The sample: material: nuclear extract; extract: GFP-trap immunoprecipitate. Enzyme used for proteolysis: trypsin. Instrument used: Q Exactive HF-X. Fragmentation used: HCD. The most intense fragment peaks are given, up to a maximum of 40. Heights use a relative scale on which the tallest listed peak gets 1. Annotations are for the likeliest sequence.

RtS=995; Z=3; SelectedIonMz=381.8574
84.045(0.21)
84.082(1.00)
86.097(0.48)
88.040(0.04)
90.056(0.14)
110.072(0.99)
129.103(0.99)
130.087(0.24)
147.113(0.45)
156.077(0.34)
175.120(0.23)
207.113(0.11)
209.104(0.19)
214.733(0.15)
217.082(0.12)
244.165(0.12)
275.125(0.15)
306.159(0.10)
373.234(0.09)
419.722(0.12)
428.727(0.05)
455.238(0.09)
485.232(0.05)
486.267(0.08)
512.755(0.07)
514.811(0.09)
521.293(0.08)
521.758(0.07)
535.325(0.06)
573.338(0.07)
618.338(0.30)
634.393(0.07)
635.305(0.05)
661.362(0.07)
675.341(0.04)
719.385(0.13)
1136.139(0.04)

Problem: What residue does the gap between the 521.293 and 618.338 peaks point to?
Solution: The gap comes to 97.045. The residue that fits is proline (P), residue mass 97.053.

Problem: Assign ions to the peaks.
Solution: 175.12 is y1 | 306.16 is y2 | 521.29 is y4 | 618.34 is y5 | 719.39 is y6 | 428.73 is y7++ | 521.76 is y9++ | 217.08 is b2 | 485.23 is b9++ | 419.72 is y7-H2O++ | 455.24 is y8-H2O++ | 512.76 is y9-H2O++ | 84.08 is immonium K-NH3 | 88.04 is immonium D | 110.07 is immonium H

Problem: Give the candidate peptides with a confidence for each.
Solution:
1. TDAHTPSKMR, 99%

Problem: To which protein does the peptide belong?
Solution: Exonuclease 1 (Exo1, Q9QZ11), residues 469 to 478.

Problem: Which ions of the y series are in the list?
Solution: y1, y2, y4, y5, y6, y7 and y9.

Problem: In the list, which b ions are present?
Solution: b2 and b9.

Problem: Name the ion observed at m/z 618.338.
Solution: The peak at m/z 618.338 is assigned to y5, which represents the last 5 residues (PSKMR), charge 1+.